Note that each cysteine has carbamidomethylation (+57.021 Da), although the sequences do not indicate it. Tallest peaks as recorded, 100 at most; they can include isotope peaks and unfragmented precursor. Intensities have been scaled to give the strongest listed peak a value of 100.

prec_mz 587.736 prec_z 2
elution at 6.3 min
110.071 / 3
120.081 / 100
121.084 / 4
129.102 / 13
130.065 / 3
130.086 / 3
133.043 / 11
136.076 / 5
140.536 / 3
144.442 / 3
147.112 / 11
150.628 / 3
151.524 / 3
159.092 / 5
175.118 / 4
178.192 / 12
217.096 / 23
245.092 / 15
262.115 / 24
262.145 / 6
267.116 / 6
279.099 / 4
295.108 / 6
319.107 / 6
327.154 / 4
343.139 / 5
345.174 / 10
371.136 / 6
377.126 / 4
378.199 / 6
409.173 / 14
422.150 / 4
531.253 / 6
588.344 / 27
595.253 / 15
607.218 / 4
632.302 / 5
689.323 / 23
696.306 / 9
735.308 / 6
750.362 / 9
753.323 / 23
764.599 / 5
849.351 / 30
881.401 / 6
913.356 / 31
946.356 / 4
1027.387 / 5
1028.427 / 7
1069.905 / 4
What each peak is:
- 147.112: y1 +K
- 409.173: y3 +M[+15.9949]D
- 595.253: y4 +W
- 696.306: y5 +T
- 753.323: y6 +G
- 913.356: y7 +C
- 1027.387: y8 +N
- 262.115: b2 +FN
- 422.150: b3 +C
- 129.102: y1-H2O
- 130.086: y1-NH3
- 345.174: y3-CH4SO
- 531.253: y4-CH4SO
- 632.302: y5-CH4SO
- 689.323: y6-CH4SO
- 735.308: y6-H2O
- 849.351: y7-CH4SO
- 245.092: b2-NH3
- 319.107: int. CGT
- 120.081: immonium F
- 133.043: immonium C(cam)
- 159.092: immonium W
- 121.084: immonium F 13C
Ranked matches: {"FNCGTWM[+15.9949]DK": "confident"}
PTMs: oxidation on M7
Theoretical neutral mass: 1173.4583 Da
Explained intensity: 68%
Backbone bonds with an ion: 7 of 8
Precursor neutral mass: 1173.457 Da
Order taken from the database: M7-D8

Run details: Protein cleavage by trypsin. These spectra were measured on Orbitrap Fusion Lumos.